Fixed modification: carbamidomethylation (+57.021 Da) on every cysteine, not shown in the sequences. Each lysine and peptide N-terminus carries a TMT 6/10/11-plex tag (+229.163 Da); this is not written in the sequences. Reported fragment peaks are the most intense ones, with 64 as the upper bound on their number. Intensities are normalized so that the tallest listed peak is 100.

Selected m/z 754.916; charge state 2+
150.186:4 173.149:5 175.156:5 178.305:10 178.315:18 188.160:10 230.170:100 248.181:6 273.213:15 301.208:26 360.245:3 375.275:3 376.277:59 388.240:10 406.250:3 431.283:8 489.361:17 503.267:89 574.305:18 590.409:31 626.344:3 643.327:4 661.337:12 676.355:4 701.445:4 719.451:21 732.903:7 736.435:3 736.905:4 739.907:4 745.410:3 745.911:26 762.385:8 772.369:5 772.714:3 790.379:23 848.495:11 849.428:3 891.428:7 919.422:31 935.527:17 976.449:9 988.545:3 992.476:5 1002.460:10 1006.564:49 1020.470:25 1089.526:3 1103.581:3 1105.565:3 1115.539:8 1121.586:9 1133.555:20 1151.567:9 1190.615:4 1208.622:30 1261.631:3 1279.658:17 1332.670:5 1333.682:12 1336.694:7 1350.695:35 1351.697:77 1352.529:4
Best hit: ASDASEETLK
ID confidence: 0.99
Other contenders: nothing close
Modified residues: only the fixed ones; Molecular formula: C58[13C]8H111N13[15N]2O24; Calculated mass: 1507.8135 Da; Precursor neutral mass: 1507.817 Da
Peak annotations:
150.186 4 ?
173.149 5 ?
175.156 5 ?
178.305 10 ?
178.315 18 ?
188.160 10 ?
230.170 100 cleaved tag
248.181 6 ?
273.213 15 a1
301.208 26 b1
360.245 3 a2
375.275 3 ?
376.277 59 y1
388.240 10 b2
406.250 3 ?
431.283 8 ?
489.361 17 y2
503.267 89 b3
574.305 18 b4
590.409 31 y3
626.344 3 ?
643.327 4 b5-H2O
661.337 12 b5
676.355 4 ?
701.445 4 y4-H2O
719.451 21 y4
732.903 7 ?
736.435 3 ?
736.905 4 ?
739.907 4 ?
745.410 3 ?
745.911 26 parent-H2O++
762.385 8 a6
772.369 5 b6-H2O
772.714 3 ?
790.379 23 b6
848.495 11 y5
849.428 3 ?
891.428 7 a7
919.422 31 b7
935.527 17 y6
976.449 9 ?
988.545 3 y7-H2O
992.476 5 a8
1002.460 10 b8-H2O
1006.564 49 y7
1020.470 25 b8
1089.526 3 ?
1103.581 3 y8-H2O
1105.565 3 a9
1115.539 8 b9-H2O
1121.586 9 y8
1133.555 20 b9
1151.567 9 ?
1190.615 4 y9-H2O
1208.622 30 y9
1261.631 3 ?
1279.658 17 ?
1332.670 5 ?
1333.682 12 ?
1336.694 7 ?
1350.695 35 ?
1351.697 77 ?
1352.529 4 ?

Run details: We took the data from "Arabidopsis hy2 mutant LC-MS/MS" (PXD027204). The sample was prepared from Arabidopsis thaliana. The sample: strain: Col-4; material: seedlings; genotype: wild type; medium: half-strength Murashige and Skoog, 1% sucrose, agar; fraction: 5. Peptides were produced with trypsin as the protease. Which instrument and fragmentation? Orbitrap Fusion Lumos and HCD.